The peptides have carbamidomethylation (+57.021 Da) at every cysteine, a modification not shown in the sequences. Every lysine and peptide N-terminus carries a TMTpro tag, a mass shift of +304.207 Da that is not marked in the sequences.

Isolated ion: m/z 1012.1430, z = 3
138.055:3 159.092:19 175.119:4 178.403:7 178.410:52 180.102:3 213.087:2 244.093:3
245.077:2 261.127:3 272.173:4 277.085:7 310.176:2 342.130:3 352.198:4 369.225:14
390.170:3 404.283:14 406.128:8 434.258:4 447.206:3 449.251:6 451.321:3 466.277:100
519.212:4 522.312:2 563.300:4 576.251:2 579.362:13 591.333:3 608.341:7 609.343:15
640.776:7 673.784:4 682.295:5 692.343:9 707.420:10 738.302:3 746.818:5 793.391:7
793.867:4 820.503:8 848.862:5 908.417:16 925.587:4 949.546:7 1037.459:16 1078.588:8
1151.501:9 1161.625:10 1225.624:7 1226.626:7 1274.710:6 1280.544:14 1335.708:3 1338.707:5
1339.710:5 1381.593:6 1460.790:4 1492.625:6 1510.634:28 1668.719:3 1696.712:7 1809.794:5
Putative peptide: EEETDENETEWLM[+15.9949]EEIQLPPPR (very high, 99%)
Mods: oxidation on M13
Calculated mass: 3033.4086 Da
Bonds covered: 21 of 21
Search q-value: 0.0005
From protein: Cation-independent mannose-6-phosphate receptor (IGF2R, P11717)
Residues: 2359-2380
Taxon: Homo sapiens
Neutral mass: 3033.407 Da
Peak assignments:
y(1)+ +R: 175.119
y(2)+ +P: 272.173
y(3)+ +P: 369.225
y(4)+ +P: 466.277
y(5)+ +L: 579.362
y(6)+ +Q: 707.420
y(7)+ +I: 820.503
y(8)+ +E: 949.546
y(9)+ +E: 1078.588
y(10)+ +M[+15.9949]: 1225.624
y(11)+ +L: 1338.707
b(1)+ +E: 434.258
b(2)+ +E: 563.300
b(3)+ +E: 692.343
b(4)+ +T: 793.391
b(5)+ +D: 908.417
b(6)+ +E: 1037.459
b(7)+ +N: 1151.501
b(8)+ +E: 1280.544
b(9)+ +T: 1381.593
b(10)+ +E: 1510.634
b(11)+ +W: 1696.712
b(12)+ +L: 1809.794
y(3)-NH3+: 352.198
y(4)-NH3+: 449.251
y(10)-CH4SO+: 1161.625
y(11)-CH4SO+: 1274.710
y(12)-CH4SO+: 1460.790
b(10)-H2O+: 1492.625
a(11)+: 1668.719
int. EN: 244.093
int. DE: 245.077
int. LM[+15.9949]: 261.127
int. M[+15.9949]E: 277.085
int. LM[+15.9949]E: 390.170
int. M[+15.9949]EE: 406.128
int. WLM[+15.9949]: 447.206
int. LM[+15.9949]EE: 519.212
int. EWLM[+15.9949]: 576.251
Imm-W: 159.092
y(10)+ 13C: 1226.626
y(11)+ 13C: 1339.710

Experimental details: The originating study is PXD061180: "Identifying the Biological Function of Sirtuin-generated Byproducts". Species sampled: Homo sapiens. Cleavage enzyme: trypsin. Note that the data were acquired on Orbitrap Fusion Lumos with HCD fragmentation.